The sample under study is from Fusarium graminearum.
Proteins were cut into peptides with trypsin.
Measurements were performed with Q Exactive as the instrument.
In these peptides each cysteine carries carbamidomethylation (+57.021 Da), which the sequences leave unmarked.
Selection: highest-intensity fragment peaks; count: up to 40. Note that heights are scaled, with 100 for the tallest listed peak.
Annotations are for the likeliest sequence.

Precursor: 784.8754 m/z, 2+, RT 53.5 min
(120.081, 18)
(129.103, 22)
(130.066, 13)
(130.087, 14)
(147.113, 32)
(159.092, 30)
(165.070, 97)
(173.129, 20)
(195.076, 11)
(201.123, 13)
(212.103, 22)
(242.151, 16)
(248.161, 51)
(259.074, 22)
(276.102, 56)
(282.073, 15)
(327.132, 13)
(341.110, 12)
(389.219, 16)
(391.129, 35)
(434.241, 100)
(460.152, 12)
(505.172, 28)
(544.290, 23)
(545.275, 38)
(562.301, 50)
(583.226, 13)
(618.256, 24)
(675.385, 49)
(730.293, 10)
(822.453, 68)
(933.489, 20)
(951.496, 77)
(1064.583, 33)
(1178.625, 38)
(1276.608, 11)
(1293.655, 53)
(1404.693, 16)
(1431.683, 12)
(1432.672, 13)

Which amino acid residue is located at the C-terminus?
It is lysine (K).

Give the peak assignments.
147.113,y1 +K
248.161,y2 +T
434.241,y3 +W
562.301,y4 +Q
675.385,y5 +L
822.453,y6 +F
951.496,y7 +E
1064.583,y8 +L
1178.625,y9 +N
1293.655,y10 +D
276.102,b2 +M[Oxidation]Q
391.129,b3 +D
505.172,b4 +N
618.256,b5 +L
129.103,y1-H2O
130.087,y1-NH3
544.290,y4-H2O
545.275,y4-NH3
933.489,y7-H2O
1404.693,y11-NH3
212.103,b2-CH4SO
259.074,b2-NH3
327.132,b3-CH4SO
242.151,internal-LQ
389.219,internal-FLQ
120.081,imm(F)
159.092,imm(W)

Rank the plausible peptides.
1) M[Oxidation]QDNLEFLQWTK	99%

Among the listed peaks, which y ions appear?
y1, y2, y3, y4, y5, y6, y7, y8, y9 and y10.

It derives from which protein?
End binding 1 protein (FUG_LOCUS103818, A0A1B0P444, Gibberella zeae), residues 88 to 99.